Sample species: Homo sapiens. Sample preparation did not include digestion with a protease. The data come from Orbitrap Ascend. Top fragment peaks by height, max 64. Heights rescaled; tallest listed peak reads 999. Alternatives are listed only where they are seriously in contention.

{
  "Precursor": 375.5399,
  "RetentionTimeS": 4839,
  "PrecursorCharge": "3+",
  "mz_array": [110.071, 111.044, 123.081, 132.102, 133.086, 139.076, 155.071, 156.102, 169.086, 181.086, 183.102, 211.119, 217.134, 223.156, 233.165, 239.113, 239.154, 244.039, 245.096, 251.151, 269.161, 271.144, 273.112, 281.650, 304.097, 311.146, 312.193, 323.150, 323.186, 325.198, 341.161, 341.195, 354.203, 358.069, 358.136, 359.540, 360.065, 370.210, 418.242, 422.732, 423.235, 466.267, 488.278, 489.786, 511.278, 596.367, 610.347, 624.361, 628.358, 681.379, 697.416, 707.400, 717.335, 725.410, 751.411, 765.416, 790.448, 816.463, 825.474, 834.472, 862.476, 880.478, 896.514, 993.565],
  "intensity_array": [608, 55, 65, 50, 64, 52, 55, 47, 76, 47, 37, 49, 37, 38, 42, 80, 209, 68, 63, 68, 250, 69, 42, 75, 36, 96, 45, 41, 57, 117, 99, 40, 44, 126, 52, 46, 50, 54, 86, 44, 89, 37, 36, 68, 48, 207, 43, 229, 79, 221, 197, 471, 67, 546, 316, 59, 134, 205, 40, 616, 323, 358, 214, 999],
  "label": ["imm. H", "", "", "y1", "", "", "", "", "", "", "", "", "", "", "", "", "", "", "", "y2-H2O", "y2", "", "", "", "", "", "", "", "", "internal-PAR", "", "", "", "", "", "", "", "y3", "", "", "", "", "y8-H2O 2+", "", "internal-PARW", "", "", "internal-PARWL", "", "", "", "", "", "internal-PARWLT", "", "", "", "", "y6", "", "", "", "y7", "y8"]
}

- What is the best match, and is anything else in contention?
  MPARWLTHL, probability 99%